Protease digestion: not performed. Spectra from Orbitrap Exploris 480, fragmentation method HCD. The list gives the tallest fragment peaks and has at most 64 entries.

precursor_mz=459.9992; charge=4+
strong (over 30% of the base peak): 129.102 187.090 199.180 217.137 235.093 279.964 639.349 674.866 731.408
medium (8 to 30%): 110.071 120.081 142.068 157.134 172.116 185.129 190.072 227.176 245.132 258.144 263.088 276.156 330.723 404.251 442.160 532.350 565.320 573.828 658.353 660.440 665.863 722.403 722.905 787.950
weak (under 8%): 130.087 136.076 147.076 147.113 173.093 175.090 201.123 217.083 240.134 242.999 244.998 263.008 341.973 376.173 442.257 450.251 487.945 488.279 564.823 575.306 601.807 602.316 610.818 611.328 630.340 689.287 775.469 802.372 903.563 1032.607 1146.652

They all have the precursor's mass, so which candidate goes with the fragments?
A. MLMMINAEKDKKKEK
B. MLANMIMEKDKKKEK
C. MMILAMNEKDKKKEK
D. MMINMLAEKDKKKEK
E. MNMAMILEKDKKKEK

Pick C, MMILAMNEKDKKKEK. b and y ions with a match: 13 for A, 10 for B, 19 for C, 14 for D and 9 for E.

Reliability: high, 99%
Identified fragments: 129.10 [y1-H2O], 130.09 [y1-NH3], 147.11 [y1], 157.13 [internal-LA-CO], 185.13 [internal-LA], 199.18 [internal-IL-CO], 217.14 [internal-MI-CO], 227.18 [internal-IL], 235.09 [a2], 245.13 [internal-MI], 258.14 [y2-H2O], 263.09 [b2], 276.16 [y2], 330.72 [y5^2], 376.17 [b3], 404.25 [y3], 450.25 [y11^3], 487.95 [y12^3], 488.28 [y12^3+i], 532.35 [y4], 564.82 [y9-H2O^2], 565.32 [y9-NH3^2], 573.83 [y9^2], 630.34 [y10-H2O^2], 639.35 [y10^2], 660.44 [y5], 665.86 [y11-H2O^2], 674.87 [y11^2], 722.40 [y12-H2O^2], 722.91 [y12-H2O^2+i], 731.41 [y12^2], 775.47 [y6], 787.95 [y13^2], 903.56 [y7], 1032.61 [y8], 1146.65 [y9]